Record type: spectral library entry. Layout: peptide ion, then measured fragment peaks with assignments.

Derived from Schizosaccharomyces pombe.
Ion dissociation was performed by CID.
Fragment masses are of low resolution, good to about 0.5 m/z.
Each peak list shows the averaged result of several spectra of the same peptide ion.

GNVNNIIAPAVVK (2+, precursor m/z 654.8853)
341.30 62
463.30 42
481.20 34 b5-H2O
482.20 84 b5-NH3
499.20 53 b5
508.50 35
511.40 70
512.20 43
513.30 244 y5
514.40 35 y5 13C
527.60 43
535.00 38
561.10 47
567.30 59 y6-NH3
569.50 49
578.10 130
584.30 446 y6
585.30 83 y6 13C
594.50 44
595.20 409 b6-NH3
596.10 60 b6-NH3 13C
610.40 35
612.20 347 b6
613.50 42
617.20 29
619.40 75
620.20 34
622.60 80
623.20 55
624.20 35
626.20 41 y12 2+
631.60 82
632.70 86
635.50 148
636.30 279
637.30 335
638.20 116
639.40 46
644.60 112
645.60 220 p-H2O 2+
646.10 89
674.20 37
691.40 94
697.30 999 y7
698.40 200 y7 13C
708.10 236 b7-NH3
709.10 47 b7-NH3 13C
725.20 120 b7
726.30 31 b7 13C
762.10 45
779.10 149
779.90 50
780.60 31
796.50 120 b8
810.40 139 y8
811.70 42
924.40 89 y9
964.30 33 b10
1021.70 78
1038.50 95 y10
1039.50 32 y10 13C
1063.30 101 b11
1064.30 35 b11 13C
1162.30 69
Assignment confidence: 0.99

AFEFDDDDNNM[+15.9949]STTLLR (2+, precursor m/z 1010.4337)
288.10 100 y2
401.30 264 y3
502.50 447 y4
603.60 293
610.20 127 b5
654.60 128
690.40 670 y6
691.40 137 y6 13C
725.50 95
819.50 133 y7-H2O
828.20 144
837.10 676 y14 2+
837.50 387 y7
840.40 128 b7
893.10 132
901.60 240 y15 2+
937.40 102 b8-H2O
947.40 130
951.70 413 y8
952.30 157
955.20 170 b8
969.60 204
975.10 183 y16 2+
979.10 224
979.40 163
983.50 273
984.10 288
992.70 999
993.50 480
1065.50 414 y9
1066.50 145 y9 13C
1165.30 108
1180.60 481 y10
1181.60 144 y10 13C
1295.60 403 y11
1296.50 223 y11 13C
1312.30 179
1313.60 176
1330.50 209 b11
1331.50 113 b11 13C
1393.70 124 y12-NH3
1410.60 371 y12
1411.60 234 y12 13C
1483.70 142
1500.60 139 b13-H2O
1501.40 118 b13-H2O 13C
1508.70 91 y13-NH3
1518.40 116 b13
1525.60 352 y13
1526.70 223 y13 13C
1601.60 126 b14-H2O
1619.40 106
1672.80 166 y14
1697.70 123
1714.70 99 b15-H2O
1715.70 133 b15-NH3
1732.50 142
1733.70 127
1810.60 140
1827.60 167
1828.70 224 b16-NH3
1829.80 115 b16-NH3 13C
1845.70 363 b16
1846.80 187 b16 13C
Assignment confidence: 0.99

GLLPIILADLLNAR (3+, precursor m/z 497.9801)
170.90 245
240.20 46
246.50 40
276.20 29
278.00 96
284.40 41 b3
298.40 71
326.10 58
358.30 74
360.20 431 y3
360.90 129 b7 2+
384.40 91
439.80 154
441.50 37
443.40 183 y8 2+
452.00 249
454.00 195 b9 2+
469.90 42
473.40 963 y4
474.50 170 y4 13C
550.20 74
596.40 90
604.90 532 y11 2+
607.60 146 b6
661.60 999 y12 2+
678.70 213
701.80 194
720.60 358 b7
772.70 54 y7
811.50 57
849.40 145
906.50 82 b9
1019.40 329 b10
1020.90 27
Assignment confidence: 0.99

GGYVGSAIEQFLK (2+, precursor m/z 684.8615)
278.10 120 b3
341.10 166
342.10 73
349.20 127 a4
355.10 78
377.20 175 b4
407.30 138 y3
429.20 334
430.10 123
434.30 61 b5
503.20 95 b6-H2O
535.40 211 y4
536.40 74 y4 13C
537.40 61
546.40 147 y10 2+
552.20 60
574.30 199 b7-H2O
592.40 196 b7
628.00 61 y11 2+
631.50 92
648.10 66
649.10 147
649.70 95
650.20 67
654.50 70
658.70 122
660.10 67
661.40 67
662.50 120
663.60 282
664.30 517 y5
665.60 182
666.70 227
667.30 210
669.20 111
670.50 102
672.40 115
673.30 71
674.00 124
676.00 539 p-H2O 2+
687.30 66 b8-H2O
705.40 136 b8
735.00 83
767.50 121
777.50 509 y6
778.60 89 y6 13C
816.40 74 b9-H2O
824.70 64
834.30 172 b9
835.60 150
848.50 248 y7
849.50 60 y7 13C
851.20 61
935.60 263 y8
936.60 77 y8 13C
962.50 112 b10
974.60 104 y9-H2O
992.50 999 y9
993.50 178 y9 13C
1091.60 140 y10
1109.60 106 b11
1204.50 108 b12-H2O
1222.50 412 b12
1223.40 118 b12 13C
Assignment confidence: 0.99

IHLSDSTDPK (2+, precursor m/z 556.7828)
166.20 34
175.30 43
222.40 110
225.10 43
226.10 114
234.20 64 b2-NH3
244.30 334 y2
251.10 368 b2
282.90 81
329.10 62
346.20 53 b3-H2O
364.30 228 b3
365.50 53
373.10 96
388.40 49
407.30 37
416.10 92
420.80 64
428.50 91
433.30 133 b4-H2O
451.10 81
455.10 53
456.70 35
459.30 102
463.90 90
470.10 159
474.00 42
493.00 149
496.70 84
500.40 251 y9 2+
503.10 139
504.90 126
506.90 137
507.90 192
512.10 77
513.50 127
515.80 89
519.70 54
521.90 185
524.90 107
528.10 52
530.60 76
535.30 153
537.40 138
538.20 331
539.20 415
541.10 125
547.30 416 y5
548.40 172 y5 13C
662.20 78
664.50 43
707.50 50
720.90 92
736.50 54 b7-H2O
749.40 252 y7
750.30 115 y7 13C
756.30 114
835.30 34
862.40 646 y8
863.30 215 y8 13C
869.50 999 b8
870.40 349 b8 13C
939.40 57
964.40 35
Assignment confidence: 0.99